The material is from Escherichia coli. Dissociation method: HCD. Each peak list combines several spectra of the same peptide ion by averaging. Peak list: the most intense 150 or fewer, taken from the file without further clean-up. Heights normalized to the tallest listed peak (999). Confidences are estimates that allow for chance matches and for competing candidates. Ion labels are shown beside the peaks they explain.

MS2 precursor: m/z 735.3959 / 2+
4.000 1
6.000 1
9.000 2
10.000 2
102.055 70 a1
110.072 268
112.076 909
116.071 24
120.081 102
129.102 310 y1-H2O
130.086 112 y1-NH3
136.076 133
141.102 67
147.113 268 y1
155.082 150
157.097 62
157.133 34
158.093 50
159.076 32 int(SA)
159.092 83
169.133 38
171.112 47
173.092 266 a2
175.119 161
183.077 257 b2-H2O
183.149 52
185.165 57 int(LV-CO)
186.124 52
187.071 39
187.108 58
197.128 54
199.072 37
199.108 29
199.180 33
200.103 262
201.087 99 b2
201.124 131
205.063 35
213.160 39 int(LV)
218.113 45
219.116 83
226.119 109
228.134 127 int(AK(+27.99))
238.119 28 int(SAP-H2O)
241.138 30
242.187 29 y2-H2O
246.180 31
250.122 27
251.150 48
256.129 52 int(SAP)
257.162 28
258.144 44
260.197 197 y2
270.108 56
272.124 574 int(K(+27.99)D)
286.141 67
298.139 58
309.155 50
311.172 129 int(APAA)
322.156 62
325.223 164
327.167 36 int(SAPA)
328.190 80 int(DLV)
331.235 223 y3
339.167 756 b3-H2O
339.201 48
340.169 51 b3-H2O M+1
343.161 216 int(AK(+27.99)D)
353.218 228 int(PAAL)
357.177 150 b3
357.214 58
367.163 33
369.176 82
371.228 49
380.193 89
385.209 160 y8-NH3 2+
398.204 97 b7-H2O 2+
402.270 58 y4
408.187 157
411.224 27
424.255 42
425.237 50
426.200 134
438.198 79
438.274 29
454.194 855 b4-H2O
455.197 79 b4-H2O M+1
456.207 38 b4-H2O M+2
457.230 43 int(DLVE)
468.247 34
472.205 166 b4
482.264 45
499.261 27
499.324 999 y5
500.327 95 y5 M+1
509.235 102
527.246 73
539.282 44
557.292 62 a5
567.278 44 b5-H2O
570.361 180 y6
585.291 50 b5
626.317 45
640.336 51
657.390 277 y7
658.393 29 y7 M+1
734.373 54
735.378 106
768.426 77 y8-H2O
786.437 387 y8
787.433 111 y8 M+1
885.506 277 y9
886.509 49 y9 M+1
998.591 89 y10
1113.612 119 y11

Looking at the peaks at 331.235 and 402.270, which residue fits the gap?
Spacing 71.035 -> alanine (A), residue mass 71.037.

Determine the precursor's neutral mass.
It is 1468.777 Da, since (m/z − 1.00728) × 2 gives that value.

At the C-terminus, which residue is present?
It is lysine (K).

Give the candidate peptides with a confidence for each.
{"EAK(+27.99)DLVESAPAALK": "firm, 99%"}